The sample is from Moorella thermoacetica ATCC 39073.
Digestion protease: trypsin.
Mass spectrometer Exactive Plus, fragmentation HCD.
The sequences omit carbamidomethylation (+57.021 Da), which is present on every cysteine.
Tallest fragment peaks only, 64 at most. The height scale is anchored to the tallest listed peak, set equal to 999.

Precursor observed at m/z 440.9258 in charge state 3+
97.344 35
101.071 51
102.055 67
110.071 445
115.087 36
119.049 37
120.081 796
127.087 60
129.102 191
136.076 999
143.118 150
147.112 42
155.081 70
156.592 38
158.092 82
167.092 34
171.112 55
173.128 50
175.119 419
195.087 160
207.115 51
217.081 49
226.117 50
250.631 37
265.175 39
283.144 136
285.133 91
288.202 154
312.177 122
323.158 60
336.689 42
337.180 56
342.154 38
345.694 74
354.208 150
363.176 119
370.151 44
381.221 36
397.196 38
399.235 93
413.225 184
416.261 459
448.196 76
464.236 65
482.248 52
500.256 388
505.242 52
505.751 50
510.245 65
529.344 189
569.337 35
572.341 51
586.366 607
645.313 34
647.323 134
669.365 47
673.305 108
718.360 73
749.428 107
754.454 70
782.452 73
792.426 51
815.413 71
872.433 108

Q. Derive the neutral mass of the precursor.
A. Result 1319.756 Da; calc: (m/z − 1.00728) × 3.

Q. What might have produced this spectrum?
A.
#1 KKVSEYGLQLR	almost certain, 99%

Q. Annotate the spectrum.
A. {"immonium Q": 101.07, "immonium E": 102.06, "b2(2+)": 129.10, "immonium Y": 136.08, "internal GL-CO": 143.12, "y1-NH3": 158.09, "internal GL": 171.11, "y1": 175.12, "internal SE": 217.08, "y4(2+)": 265.18, "y2": 288.20, "y3-NH3": 399.24, "y3": 416.26, "y4": 529.34, "y5-NH3": 569.34, "b5": 572.34, "y5": 586.37, "y6": 749.43, "b7": 792.43}
Looks chimeric with: YFHGPAFSTHR, charge 3, m/z 440.55; its peaks: y2 312.18, y3 413.23, b3 448.20, y4 500.26, y5 647.32, b6 673.31, y6 718.36, y7 815.41, y8 872.43